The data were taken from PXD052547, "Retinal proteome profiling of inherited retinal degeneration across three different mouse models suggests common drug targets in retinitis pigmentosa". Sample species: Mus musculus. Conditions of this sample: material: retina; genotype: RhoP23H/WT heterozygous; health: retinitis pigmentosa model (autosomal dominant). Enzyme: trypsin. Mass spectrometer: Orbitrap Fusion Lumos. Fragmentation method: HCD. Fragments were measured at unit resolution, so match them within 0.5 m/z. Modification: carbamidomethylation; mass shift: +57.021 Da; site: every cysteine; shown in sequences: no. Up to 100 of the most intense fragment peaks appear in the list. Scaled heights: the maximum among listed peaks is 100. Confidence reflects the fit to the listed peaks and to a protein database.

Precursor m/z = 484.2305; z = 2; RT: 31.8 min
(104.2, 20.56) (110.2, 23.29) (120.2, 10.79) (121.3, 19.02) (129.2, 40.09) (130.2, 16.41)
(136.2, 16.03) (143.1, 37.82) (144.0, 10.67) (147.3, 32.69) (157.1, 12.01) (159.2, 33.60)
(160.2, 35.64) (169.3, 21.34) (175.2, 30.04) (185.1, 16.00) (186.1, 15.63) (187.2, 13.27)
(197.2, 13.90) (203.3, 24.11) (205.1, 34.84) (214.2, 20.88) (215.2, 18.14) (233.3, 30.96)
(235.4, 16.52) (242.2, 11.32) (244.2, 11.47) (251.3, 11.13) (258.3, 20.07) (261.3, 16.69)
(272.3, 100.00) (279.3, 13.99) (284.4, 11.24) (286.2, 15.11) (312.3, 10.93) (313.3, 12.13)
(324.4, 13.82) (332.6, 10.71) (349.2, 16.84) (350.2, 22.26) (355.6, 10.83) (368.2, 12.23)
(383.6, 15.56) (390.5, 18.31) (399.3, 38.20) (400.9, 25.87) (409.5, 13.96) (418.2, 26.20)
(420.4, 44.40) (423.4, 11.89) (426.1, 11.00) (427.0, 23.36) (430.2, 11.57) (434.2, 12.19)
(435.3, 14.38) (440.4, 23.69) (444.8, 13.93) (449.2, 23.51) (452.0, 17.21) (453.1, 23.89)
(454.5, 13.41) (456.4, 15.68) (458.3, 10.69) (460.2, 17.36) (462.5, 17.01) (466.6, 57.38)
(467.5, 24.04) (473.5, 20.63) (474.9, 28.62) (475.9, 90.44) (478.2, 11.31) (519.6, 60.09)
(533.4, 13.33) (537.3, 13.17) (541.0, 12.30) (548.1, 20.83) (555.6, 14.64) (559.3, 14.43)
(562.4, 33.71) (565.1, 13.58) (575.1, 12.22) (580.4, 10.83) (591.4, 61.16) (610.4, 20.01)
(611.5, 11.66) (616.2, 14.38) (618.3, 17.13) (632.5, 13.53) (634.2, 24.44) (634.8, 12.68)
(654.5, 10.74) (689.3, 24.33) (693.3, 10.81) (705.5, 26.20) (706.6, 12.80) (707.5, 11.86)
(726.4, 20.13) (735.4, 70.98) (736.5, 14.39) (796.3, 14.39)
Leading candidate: MTTDVASSR
Confidence: 0.99
PTMs: none
Calculated mass: 966.4440 Da
Intensity explained: 15%
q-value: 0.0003
Observed mass: 966.446 Da
Stretches of unproven order: M1-T2, T3-D4
Interpreted peaks: 175.2 (y1), 349.2 (y3), 420.4 (y4), 519.6 (y5), 735.4 (y7), 233.3 (b2), 449.2 (b4), 205.1 (a2), 736.5 (y7 iso1)